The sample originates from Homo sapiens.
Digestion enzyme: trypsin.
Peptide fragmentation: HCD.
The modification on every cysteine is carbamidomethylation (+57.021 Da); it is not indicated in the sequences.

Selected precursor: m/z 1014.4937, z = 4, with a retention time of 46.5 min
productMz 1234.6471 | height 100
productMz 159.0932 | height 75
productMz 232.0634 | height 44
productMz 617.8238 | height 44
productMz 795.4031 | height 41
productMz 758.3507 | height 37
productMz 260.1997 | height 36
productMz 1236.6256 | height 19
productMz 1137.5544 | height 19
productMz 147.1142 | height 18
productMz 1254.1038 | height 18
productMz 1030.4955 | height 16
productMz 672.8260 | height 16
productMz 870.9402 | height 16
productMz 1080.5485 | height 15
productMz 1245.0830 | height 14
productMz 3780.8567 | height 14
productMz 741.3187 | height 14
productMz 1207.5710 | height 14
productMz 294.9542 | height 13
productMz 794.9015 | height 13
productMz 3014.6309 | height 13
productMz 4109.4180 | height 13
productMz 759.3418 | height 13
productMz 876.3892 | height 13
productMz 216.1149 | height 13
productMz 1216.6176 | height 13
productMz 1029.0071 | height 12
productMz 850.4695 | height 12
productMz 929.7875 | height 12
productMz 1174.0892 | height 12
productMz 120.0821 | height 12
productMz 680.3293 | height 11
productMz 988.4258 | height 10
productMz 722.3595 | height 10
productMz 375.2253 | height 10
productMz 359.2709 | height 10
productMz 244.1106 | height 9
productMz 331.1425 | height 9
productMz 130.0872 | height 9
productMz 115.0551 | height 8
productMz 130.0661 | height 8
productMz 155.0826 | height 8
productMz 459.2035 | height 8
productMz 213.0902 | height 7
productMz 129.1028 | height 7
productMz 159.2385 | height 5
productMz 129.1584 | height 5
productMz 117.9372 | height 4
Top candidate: QATADRDPAGLQHVQPAGQDFSASGWQ[Deamidated]PGTEYDNVVLK (0.45); or QATADRDPAGLQHVQPAGQDFSASGWQPGTEYDNVVLK selected as M+1 (0.05); or none of these (0.50)
Assignments (best match):
120.0821 → imm(F)
129.1028 → y1-H2O
130.0872 → y1-NH3
147.1142 → y1
155.0826 → internal PG
159.0932 → imm(W)
213.0902 → internal DP
216.1149 → internal GW-CO
244.1106 → internal GW
260.1997 → y2
331.1425 → internal SGW
359.2709 → y3
617.8238 → y11++
672.8260 → b13-NH3++
722.3595 → b14-NH3++
741.3187 → b7-NH3
758.3507 → b7
794.9015 → b15++
850.4695 → y7
1029.0071 → b20++
1080.5485 → y9
1137.5544 → b22-NH3++
1207.5710 → b12-NH3
1216.6176 → y11-H2O
1234.6471 → y11
1245.0830 → b25-NH3++